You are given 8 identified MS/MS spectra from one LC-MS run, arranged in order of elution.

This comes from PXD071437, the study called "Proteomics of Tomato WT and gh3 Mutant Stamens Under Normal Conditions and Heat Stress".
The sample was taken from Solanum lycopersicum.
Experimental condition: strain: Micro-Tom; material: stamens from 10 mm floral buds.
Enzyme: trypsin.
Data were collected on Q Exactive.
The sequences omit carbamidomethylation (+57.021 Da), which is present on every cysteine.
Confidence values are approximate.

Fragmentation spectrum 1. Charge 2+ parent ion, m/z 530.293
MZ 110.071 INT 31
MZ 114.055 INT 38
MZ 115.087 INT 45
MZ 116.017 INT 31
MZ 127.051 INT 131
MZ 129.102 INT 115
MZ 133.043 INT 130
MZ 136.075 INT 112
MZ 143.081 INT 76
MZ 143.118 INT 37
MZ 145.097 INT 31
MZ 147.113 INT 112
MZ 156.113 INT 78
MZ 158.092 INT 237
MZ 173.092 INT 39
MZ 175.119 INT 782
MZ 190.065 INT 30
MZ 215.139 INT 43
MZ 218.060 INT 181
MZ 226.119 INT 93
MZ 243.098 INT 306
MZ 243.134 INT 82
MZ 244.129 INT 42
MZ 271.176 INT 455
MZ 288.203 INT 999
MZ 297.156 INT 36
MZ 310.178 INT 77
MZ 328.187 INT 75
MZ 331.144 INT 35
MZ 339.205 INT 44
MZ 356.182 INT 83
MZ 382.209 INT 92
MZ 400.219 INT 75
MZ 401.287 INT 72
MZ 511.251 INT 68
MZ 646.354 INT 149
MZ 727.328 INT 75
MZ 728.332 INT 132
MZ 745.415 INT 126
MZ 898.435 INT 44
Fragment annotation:
* 115.087 = a2
* 129.102 = y1-H2O
* 143.081 = b2
* 147.113 = y1
* 226.119 = b3-H2O
* 244.129 = b3
* 297.156 = b4-H2O
* 400.219 = y8-NH3 2+
* 646.354 = y6
* 745.415 = y7
Ranked matches:
#1 AATAVANSLNK	90%
Chemical formula: C44H78N14O16; Neutral mass: 1058.571 Da

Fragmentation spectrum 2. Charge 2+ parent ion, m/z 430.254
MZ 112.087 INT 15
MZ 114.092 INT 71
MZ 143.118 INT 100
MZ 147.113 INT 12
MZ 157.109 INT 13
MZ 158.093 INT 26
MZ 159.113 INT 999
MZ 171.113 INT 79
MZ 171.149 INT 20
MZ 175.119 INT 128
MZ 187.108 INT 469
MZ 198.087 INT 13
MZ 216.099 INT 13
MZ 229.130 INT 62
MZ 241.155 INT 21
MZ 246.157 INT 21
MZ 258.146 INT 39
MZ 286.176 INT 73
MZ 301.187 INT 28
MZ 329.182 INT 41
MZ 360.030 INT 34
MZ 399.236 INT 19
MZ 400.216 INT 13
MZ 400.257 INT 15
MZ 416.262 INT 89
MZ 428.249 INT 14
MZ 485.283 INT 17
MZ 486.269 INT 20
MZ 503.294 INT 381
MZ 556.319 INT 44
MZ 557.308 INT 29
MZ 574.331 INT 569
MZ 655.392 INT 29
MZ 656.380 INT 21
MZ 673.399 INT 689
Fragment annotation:
* 112.087 = imm(R-NH3)
* 143.118 = internal VA-CO
* 157.109 = y1-H2O
* 158.093 = y1-NH3
* 159.113 = a2
* 171.113 = internal VA
* 175.119 = y1
* 187.108 = b2
* 198.087 = internal ASG-H2O
* 216.099 = internal ASG
* 229.130 = y2-NH3
* 246.157 = y2
* 258.146 = internal VAS
* 286.176 = b3
* 329.182 = internal ASGL
* 399.236 = y4-NH3
* 416.262 = y4
* 485.283 = y5-H2O
* 486.269 = y5-NH3
* 503.294 = y5
* 556.319 = y6-H2O
* 557.308 = y6-NH3
* 574.331 = y6
* 655.392 = y7-H2O
* 673.399 = y7
Ranked matches:
#1 SVVASGLAR	99%
Chemical formula: C36H66N12O12; Neutral mass: 858.493 Da

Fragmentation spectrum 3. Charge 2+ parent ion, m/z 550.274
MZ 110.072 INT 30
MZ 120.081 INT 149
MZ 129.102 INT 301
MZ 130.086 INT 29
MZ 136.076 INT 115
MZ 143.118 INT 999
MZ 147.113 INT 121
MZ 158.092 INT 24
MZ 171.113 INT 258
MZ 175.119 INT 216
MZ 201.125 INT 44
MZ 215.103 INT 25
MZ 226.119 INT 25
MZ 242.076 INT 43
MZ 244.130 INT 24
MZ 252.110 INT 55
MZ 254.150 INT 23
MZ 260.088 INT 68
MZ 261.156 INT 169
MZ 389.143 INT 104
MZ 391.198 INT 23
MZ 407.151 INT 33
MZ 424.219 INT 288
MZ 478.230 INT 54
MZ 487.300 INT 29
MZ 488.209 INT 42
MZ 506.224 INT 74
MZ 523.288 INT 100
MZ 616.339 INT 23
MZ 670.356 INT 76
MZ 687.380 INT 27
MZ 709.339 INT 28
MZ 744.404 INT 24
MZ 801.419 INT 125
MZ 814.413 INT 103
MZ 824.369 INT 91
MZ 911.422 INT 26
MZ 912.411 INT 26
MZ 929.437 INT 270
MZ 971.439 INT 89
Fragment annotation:
* 120.081 = imm(F)
* 129.102 = y1-H2O
* 130.086 = y1-NH3
* 136.076 = imm(Y)
* 143.118 = a2
* 147.113 = y1
* 171.113 = b2
* 215.103 = internal VD
* 242.076 = internal DGS-H2O
* 244.130 = y2-NH3
* 260.088 = internal DGS
* 261.156 = y2
* 391.198 = internal GSFV
* 424.219 = y3
* 523.288 = y4
* 670.356 = y5
* 814.413 = y7
* 911.422 = y8-H2O
* 912.411 = y8-NH3
* 929.437 = y8
Ranked matches:
#1 AVDGSFVYNK	99%
Chemical formula: C50H74N12O16; Neutral mass: 1098.533 Da

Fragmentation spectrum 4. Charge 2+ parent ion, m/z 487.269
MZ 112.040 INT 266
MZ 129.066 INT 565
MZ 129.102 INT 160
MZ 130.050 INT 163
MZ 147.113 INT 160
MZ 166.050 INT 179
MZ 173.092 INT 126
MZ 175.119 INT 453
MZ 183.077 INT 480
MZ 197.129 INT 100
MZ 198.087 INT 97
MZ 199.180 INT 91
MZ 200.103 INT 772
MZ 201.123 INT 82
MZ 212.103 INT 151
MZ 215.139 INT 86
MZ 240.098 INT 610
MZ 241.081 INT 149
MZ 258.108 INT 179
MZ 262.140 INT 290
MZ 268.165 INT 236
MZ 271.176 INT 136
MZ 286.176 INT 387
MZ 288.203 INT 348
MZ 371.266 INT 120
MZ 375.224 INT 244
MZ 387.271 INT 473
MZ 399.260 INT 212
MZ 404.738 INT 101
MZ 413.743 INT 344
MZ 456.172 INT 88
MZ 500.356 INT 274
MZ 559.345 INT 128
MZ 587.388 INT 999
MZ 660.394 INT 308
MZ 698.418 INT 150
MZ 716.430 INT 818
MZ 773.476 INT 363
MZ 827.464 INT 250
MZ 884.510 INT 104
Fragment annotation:
* 130.050 = b1
* 175.119 = y1
* 201.123 = internal SL
* 240.098 = b2-H2O
* 241.081 = b2-NH3
* 258.108 = b2
* 271.176 = y2-NH3
* 288.203 = y2
* 387.271 = y3
* 413.743 = y7-H2O 2+
* 456.172 = b4-H2O
* 500.356 = y4
* 587.388 = y5
* 698.418 = y6-H2O
* 716.430 = y6
* 827.464 = y7-NH3
Ranked matches:
#1 (ac)-SQESLVLR	99%
Chemical formula: C41H72N12O15; Neutral mass: 972.523 Da
Likely co-fragmented peptide: AQITALIDK (2+, m/z 486.79): y1 147.113, b2 200.103, y2 262.140, y3 375.224, y5 559.345, y6 660.394, y7 773.476

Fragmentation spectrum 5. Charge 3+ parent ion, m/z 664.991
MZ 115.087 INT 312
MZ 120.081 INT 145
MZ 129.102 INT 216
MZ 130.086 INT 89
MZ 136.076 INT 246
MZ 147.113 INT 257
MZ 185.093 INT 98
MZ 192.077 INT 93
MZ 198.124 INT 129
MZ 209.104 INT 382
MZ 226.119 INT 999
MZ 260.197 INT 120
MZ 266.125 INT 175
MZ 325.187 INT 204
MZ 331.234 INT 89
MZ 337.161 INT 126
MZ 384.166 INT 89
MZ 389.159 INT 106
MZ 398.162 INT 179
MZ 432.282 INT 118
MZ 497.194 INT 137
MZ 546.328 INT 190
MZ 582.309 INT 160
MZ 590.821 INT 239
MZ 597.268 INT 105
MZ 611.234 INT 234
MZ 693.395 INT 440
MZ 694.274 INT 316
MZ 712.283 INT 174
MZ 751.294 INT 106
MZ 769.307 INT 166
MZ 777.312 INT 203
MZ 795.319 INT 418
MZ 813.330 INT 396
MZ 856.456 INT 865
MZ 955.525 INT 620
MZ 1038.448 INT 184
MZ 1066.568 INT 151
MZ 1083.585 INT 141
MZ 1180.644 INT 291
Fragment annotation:
* 120.081 = imm(F)
* 129.102 = y1-H2O
* 130.086 = y1-NH3
* 136.076 = imm(Y)
* 147.113 = y1
* 198.124 = internal PQ-CO
* 209.104 = b2
* 226.119 = internal PQ
* 260.197 = y2
* 266.125 = b3
* 325.187 = internal PQV
* 331.234 = y3
* 337.161 = b4
* 398.162 = b9-H2O 2+
* 432.282 = y4
* 497.194 = b5
* 546.328 = y5
* 582.309 = y10-NH3 2+
* 590.821 = y10 2+
* 611.234 = b7
* 693.395 = y6
* 694.274 = b8-H2O
* 712.283 = b8
* 795.319 = b9-H2O
* 813.330 = b9
* 856.456 = y7
* 955.525 = y8
* 1038.448 = b11
* 1083.585 = y9
* 1180.644 = y10
Ranked matches:
#1 AHGACGGTTPQVYFNTAIK	99%
Chemical formula: C87H133N25O27S; Neutral mass: 1991.951 Da

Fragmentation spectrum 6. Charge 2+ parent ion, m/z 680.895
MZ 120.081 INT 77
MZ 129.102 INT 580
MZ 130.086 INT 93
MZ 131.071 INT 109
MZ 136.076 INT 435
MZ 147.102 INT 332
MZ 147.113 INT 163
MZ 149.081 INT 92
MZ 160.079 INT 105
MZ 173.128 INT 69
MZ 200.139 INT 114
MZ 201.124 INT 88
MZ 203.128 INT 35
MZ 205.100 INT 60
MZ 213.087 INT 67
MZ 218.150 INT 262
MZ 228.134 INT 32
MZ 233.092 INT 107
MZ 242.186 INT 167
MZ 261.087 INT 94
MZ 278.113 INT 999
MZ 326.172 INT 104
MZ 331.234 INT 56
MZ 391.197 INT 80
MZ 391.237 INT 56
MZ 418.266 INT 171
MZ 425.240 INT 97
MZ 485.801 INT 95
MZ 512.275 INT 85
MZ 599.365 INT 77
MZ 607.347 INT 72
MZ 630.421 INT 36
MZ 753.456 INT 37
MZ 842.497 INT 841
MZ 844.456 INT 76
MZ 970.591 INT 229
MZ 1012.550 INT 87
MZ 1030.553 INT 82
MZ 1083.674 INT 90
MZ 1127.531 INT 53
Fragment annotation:
* 129.102 = y1-H2O
* 130.086 = y1-NH3
* 136.076 = imm(Y)
* 147.113 = y1
* 200.139 = y2-H2O
* 201.124 = y2-NH3
* 213.087 = internal PD
* 218.150 = y2
* 228.134 = internal NI
* 242.186 = internal IK
* 261.087 = b2-NH3
* 278.113 = b2
* 326.172 = internal PDL
* 331.234 = y3
* 391.197 = b3
* 418.266 = y4
* 425.240 = internal PDLV
* 485.801 = y9 2+
* 512.275 = internal PDLVS
* 599.365 = y11 2+
* 630.421 = y6
* 842.497 = y8
* 844.456 = b7
* 970.591 = y9
* 1012.550 = b9-H2O
* 1030.553 = b9
* 1083.674 = y10
Ranked matches:
#1 YNIKPDLVSIAK	99%
Chemical formula: C63H105N15O18; Neutral mass: 1359.775 Da

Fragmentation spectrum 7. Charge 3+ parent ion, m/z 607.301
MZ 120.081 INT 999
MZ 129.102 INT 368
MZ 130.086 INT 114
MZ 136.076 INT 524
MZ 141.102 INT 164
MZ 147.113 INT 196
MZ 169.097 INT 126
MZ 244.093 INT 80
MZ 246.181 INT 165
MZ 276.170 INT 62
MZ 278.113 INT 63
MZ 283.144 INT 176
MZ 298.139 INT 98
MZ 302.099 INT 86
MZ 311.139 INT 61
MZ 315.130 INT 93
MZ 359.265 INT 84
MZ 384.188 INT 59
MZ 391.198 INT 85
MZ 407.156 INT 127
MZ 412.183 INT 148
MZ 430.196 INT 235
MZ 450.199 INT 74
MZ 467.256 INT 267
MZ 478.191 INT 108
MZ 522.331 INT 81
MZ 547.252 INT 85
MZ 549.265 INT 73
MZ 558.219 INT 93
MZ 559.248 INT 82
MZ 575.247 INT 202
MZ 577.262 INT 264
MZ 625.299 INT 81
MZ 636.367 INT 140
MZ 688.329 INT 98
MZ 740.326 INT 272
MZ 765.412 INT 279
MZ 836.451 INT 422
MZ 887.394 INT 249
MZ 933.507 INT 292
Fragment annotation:
* 120.081 = imm(F)
* 129.102 = y1-H2O
* 130.086 = y1-NH3
* 136.076 = imm(Y)
* 141.102 = internal PA-CO
* 147.113 = y1
* 169.097 = internal PA
* 244.093 = internal EN
* 246.181 = y2
* 276.170 = internal FK
* 278.113 = internal NY
* 283.144 = a2
* 298.139 = internal PAE
* 302.099 = internal GED
* 311.139 = b2
* 315.130 = internal AEN
* 359.265 = y3
* 391.198 = internal NYI
* 407.156 = internal ENY
* 412.183 = internal PAEN
* 430.196 = internal KGED
* 467.256 = y8 2+
* 478.191 = internal AENY
* 522.331 = y4
* 575.247 = internal PAENY
* 625.299 = b5
* 636.367 = y5
* 688.329 = internal PAENYI
* 740.326 = b6
* 765.412 = y6
* 836.451 = y7
* 887.394 = b7
* 933.507 = y8
Ranked matches:
#1 YFKGEDFPAENYIVK	99%
Chemical formula: C87H122N18O25; Neutral mass: 1818.881 Da

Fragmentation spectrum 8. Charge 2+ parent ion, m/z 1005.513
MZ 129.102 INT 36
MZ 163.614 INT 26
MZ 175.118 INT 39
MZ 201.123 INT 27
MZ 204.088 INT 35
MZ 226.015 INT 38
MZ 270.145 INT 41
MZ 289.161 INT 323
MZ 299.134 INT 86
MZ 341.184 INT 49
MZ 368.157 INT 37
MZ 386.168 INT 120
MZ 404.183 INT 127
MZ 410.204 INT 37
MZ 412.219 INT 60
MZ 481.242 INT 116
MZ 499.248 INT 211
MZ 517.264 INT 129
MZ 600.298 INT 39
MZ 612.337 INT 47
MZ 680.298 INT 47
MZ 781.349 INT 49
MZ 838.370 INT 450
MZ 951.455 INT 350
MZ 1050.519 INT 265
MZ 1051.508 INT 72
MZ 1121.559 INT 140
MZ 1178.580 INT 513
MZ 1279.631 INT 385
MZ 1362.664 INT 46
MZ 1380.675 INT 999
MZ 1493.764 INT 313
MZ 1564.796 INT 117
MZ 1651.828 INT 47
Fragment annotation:
* 175.118 = y1
* 201.123 = b2
* 270.145 = b3-H2O
* 289.161 = y2
* 341.184 = b4-H2O
* 404.183 = y3
* 499.248 = b6-H2O
* 517.264 = b6
* 612.337 = b7-H2O
* 680.298 = y5
* 781.349 = y6
* 838.370 = y7
* 951.455 = y8
* 1050.519 = y9
* 1121.559 = y10
* 1178.580 = y11
* 1279.631 = y12
* 1362.664 = y13-H2O
* 1380.675 = y13
* 1493.764 = y14
* 1564.796 = y15
* 1651.828 = y16
Ranked matches:
#1 LSSASAITTGAVLGTFEDNR	99%
Chemical formula: C85H140N24O32; Neutral mass: 2009.011 Da